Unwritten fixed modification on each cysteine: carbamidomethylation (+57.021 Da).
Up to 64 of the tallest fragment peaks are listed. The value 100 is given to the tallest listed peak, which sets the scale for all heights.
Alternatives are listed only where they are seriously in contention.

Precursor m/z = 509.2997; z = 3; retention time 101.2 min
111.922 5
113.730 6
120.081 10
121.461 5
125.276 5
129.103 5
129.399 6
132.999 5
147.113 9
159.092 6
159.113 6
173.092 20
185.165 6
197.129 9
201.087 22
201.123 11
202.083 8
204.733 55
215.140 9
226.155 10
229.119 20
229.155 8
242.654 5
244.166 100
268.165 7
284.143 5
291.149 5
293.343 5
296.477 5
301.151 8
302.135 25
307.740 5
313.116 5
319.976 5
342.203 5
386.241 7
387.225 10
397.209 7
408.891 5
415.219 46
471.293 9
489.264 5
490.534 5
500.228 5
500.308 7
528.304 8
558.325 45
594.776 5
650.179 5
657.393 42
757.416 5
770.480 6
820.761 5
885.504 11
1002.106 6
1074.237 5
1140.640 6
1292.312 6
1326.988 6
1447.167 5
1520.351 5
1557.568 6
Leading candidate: ITAEILDIVSNLPK, 99%
Chemical formula: C69H120N16O22; Precursor error: +0.6 ppm; Matched intensity: 64%; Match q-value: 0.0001; Residues the ladder does not order: I1-T2, A3-E4, N11-L12
Identified fragments:
y1-H2O: 129.103
y1: 147.113
internal-TA: 173.092
b2-H2O: 197.129
internal-AE: 201.087
internal-LD-CO: 201.123
internal-SN: 202.083
b2: 215.140
y2-H2O: 226.155
internal-LD: 229.119
y2: 244.166
b3-H2O: 268.165
internal-VSN: 301.151
internal-TAE: 302.135
internal-ILD: 342.203
a4: 387.225
b4-H2O: 397.209
b4: 415.219
y4: 471.293
a5: 500.308
b5: 528.304
y5: 558.325
y6: 657.393
y7: 770.480
y8: 885.504

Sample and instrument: Proteolysis: trypsin. Which instrument? Q Exactive.